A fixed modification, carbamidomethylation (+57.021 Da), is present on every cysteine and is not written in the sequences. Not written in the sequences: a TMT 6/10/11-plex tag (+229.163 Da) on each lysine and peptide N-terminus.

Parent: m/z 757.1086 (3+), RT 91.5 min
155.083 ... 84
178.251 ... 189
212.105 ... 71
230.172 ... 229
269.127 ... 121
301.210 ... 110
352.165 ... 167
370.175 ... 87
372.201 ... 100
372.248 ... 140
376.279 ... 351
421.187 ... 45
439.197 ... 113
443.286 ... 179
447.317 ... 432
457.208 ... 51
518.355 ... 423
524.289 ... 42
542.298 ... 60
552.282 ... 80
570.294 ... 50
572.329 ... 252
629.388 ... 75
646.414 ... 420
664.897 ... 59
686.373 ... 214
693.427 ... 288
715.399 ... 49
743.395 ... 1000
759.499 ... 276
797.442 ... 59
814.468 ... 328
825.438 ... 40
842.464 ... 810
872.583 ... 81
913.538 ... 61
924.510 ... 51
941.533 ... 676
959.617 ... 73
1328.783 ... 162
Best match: AAAENGVVPGGGTSLLQAAK, secure, 99%
Calculated mass: 2268.2843 Da
Error: +8.6 ppm
Share of listed intensity explained: 85%
Source protein: 60 kDa chaperonin (Dhaf_0716, B8FVZ4)
Location: 407-426
Observed mass: 2268.304 Da
Residues whose order the peaks leave open: P9-T13
Annotation:
155.08,internal PG
212.11,internal PGG
230.17,intact tag
269.13,internal PGGG
301.21,b1
370.18,internal PGGGT
372.25,b2
376.28,y1
443.29,b3
447.32,y2
457.21,internal PGGGTS
518.36,y3
572.33,b4
629.39,y4-NH3
646.41,y4
664.90,y12^2
686.37,b5
715.40,a6
743.40,b6
759.50,y5
814.47,a7
825.44,b7-NH3
842.46,b7
872.58,y6
913.54,a8
924.51,b8-NH3
941.53,b8
959.62,y7
1328.78,y12

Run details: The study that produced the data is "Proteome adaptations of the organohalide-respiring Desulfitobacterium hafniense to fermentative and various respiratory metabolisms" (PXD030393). Sample from Desulfitobacterium hafniense DCB-2. Sample conditions: strain: DCB-2; material: cells; extract: OFF-Gel peptide fraction; fraction: 04. Peptides were produced with trypsin as the protease. Setup: Orbitrap Fusion Lumos, HCD.